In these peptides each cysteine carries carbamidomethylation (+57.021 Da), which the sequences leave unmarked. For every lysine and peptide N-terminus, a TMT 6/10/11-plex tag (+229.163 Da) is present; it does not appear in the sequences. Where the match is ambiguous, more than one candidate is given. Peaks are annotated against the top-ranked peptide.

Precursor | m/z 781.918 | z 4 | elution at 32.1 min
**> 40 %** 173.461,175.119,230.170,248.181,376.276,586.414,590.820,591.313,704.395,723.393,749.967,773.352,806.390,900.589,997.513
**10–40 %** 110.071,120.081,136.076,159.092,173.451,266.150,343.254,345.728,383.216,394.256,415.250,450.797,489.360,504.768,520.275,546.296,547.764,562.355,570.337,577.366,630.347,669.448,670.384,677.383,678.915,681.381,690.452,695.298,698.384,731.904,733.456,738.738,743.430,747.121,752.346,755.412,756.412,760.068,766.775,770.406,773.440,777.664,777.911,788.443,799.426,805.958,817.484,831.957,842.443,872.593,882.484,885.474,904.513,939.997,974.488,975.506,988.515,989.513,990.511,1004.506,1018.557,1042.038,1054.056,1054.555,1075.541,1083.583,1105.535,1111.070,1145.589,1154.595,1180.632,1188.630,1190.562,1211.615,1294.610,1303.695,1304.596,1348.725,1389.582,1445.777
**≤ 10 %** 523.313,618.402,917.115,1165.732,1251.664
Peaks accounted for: b15++ 997.51 | b10-NH3++ 723.39 | y6 704.40 | y5 591.31 | tag ion 230.17 | b6 806.39 | y1 175.12 | y8 904.51 | b10++ 731.90 | b11++ 788.44 | y4 520.28 | b16++ isotope 1054.56 | imm H 110.07 | y9 1018.56 | b8 990.51 | y7 817.48 | b10-NH3 1445.78 | b16++ 1054.06 | b18++ 1154.60 | b12++ 831.96 | b18-H2O++ 1145.59 | parent-NH3++++ isotope 777.91 | b17++ 1111.07 | b14++ 940.00 | b9 1105.54 | y3 383.22 | parent-NH3++++ 777.66 | b13++ 882.48 | b15-H2O++ 988.52
Peptide: GMSVSDLADKLSTDDLNSLIAHAHR (0.99)
Modified residues: only the fixed ones
Molecular formula: C127[13C]8H224N36[15N]2O44S
Monoisotopic mass: 3123.6388 Da
Intensity explained: 39%
Bond coverage: 17 of 24
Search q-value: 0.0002
Measured neutral mass: 3123.643 Da
Further peaks fit a co-eluting peptide: LPHLPLPPAPPTLSDLGQPR (3+), giving y5 570.34 | b3 577.37 | b4 690.45 | y8 885.47 | b6 900.59 | y10 1083.58 | b9 1165.73 | y11 1180.63 | y12 1251.66 | y13 1348.73

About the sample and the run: organism=Homo sapiens. Conditions of this sample: material: sperm from semen; clinical group: normal. The digestion used trypsin. The measurements used Orbitrap Fusion as the mass spectrometer and HCD for fragmentation.